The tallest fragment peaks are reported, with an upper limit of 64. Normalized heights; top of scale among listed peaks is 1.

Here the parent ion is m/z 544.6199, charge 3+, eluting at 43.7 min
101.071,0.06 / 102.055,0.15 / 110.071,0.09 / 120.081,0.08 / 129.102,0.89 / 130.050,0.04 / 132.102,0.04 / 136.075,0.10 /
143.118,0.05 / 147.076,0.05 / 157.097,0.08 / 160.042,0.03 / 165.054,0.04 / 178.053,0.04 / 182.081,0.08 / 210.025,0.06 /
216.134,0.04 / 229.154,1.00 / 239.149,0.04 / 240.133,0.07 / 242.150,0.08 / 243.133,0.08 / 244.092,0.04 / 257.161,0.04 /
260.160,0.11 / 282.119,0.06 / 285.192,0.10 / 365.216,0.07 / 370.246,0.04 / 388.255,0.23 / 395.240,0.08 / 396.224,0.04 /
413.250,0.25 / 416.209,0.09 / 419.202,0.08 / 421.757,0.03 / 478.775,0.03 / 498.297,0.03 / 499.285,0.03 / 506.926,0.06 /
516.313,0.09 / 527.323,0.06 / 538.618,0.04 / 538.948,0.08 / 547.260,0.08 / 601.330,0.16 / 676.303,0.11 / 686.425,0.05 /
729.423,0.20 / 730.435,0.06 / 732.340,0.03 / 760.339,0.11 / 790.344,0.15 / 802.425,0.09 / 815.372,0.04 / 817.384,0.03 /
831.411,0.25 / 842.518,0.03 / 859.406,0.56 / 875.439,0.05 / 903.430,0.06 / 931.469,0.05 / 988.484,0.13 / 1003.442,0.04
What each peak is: y1 +L 132.10; y2 +P 229.15; y5 +ERS 601.33; y6 +K 729.42; y6²⁺ 365.22; y7²⁺ +I 421.76; y8²⁺ +N 478.78; b3 +RFD 419.20; b4 +Q 547.26; b5 +E 676.30; b6 +N 790.34; b7 +I 903.43; a7 875.44; prec-H2O³⁺ 538.62; prec-NH3³⁺ 538.95; Imm-Q 101.07; Imm-E 102.06; Imm-F 120.08
ID: RFDQENIKERSPL (prob. 99%)
Calculated monoisotopic mass: 1630.8427 Da
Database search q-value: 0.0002
Measured neutral mass: 1630.838 Da

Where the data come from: Source species: Homo sapiens. Sample details: material: prefrontal cortex, sarkosyl-insoluble filament extract; clinical group: FTLD-TDP type C; extract: sarkosyl-insoluble, chymotrypsin digest; fraction: 2. enzyme=chymotrypsin. Run on Q Exactive Plus, fragmented with HCD.